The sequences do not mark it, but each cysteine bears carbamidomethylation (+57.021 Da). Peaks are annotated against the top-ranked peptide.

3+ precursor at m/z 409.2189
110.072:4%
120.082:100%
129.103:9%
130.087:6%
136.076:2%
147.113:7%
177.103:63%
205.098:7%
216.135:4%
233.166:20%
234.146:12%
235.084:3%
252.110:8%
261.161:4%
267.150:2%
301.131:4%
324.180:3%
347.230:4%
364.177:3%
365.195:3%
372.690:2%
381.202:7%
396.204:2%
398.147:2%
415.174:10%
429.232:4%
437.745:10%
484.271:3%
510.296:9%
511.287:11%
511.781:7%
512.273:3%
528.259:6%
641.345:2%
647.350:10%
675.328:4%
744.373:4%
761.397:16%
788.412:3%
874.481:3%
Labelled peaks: y1 +K = 147.113 | y2 +S = 234.146 | y3 +L = 347.230 | y4 +Y = 510.296 | y5 +H = 647.350 | y5++ = 324.180 | y6 +N = 761.397 | y6++ = 381.202 | y7 +L = 874.481 | y7++ = 437.745 | b2 +GF = 205.098 | y1-H2O = 129.103 | y1-NH3 = 130.087 | y2-H2O = 216.135 | y6-NH3 = 744.373 | y6-NH3++ = 372.690 | y7-NH3++ = 429.232 | a2 = 177.103 | internal-FL-CO = 233.166 | internal-NH = 252.110 | internal-FL = 261.161 | internal-HY = 301.131 | internal-LNH = 365.195 | internal-NHY = 415.174 | internal-LNHY = 528.259 | immonium H = 110.072 | immonium F = 120.082 | immonium Y = 136.076
Match: GFFLNHYLSK
Estimated probability: 99%
Backbone bonds with an ion: 8 of 9; Protein: Prostaglandin reductase 3 (PTGR3, Q8N4Q0); Protein positions: 302-311; Protein's organism: Homo sapiens; Order not fixed by the main ion series: G1-F2

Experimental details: Sample source (organism): Homo sapiens. The method of fragmentation was HCD.